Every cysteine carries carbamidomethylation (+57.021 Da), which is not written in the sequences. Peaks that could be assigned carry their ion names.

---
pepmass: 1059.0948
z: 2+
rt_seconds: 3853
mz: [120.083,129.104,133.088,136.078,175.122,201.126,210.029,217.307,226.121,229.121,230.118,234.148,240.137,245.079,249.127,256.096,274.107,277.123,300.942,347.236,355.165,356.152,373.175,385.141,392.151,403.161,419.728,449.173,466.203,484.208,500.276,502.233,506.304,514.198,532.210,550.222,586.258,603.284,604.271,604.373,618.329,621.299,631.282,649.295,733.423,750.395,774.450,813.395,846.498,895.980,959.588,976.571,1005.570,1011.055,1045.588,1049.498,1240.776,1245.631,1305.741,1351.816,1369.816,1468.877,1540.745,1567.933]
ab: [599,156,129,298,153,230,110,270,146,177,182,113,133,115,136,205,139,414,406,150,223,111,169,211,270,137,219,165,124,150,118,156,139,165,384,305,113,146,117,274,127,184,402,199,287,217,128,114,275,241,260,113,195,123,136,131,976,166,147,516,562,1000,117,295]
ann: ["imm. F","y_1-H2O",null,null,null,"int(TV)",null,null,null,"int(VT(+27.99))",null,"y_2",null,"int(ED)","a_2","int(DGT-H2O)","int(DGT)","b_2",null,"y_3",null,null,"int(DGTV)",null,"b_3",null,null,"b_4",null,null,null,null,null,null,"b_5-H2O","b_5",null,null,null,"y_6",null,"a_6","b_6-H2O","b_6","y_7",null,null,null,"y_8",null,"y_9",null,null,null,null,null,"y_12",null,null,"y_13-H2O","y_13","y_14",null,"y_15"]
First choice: FEDGTVVT(+27.99)PALLIETGVISK, 90%
Mods: formylation on T8; Calculated monoisotopic mass: 2116.1304 Da; Precursor error: +21.1 ppm; Bond coverage: 13 of 19; Species: Brochothrix thermosphacta; Neutral mass: 2116.175 Da; Order taken from the database: F1-E2, P9-L11, T15-V17, S19-K20

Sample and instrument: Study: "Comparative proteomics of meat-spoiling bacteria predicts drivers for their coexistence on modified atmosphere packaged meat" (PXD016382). Five meat-spoiling bacteria (Brochothrix thermosphacta and four lactic acid bacteria of the genera Carnobacterium and Leuconostoc) were grown in a meat simulation medium under constant aeration with air, 100% N2, 30% CO2/70% O2 or 30% CO2/70% N2. The study asks how oxygen and carbon dioxide reshape each species' proteome, using label-free quantitative proteomics of exponential-phase cells from triplicate cultures. Sample details: material: bacterial cells; medium: meat simulation medium; time: exponential growth phase. The protein sample was treated with trypsin for digestion. Instrument used: Q Exactive HF-X. Fragmentation used: HCD.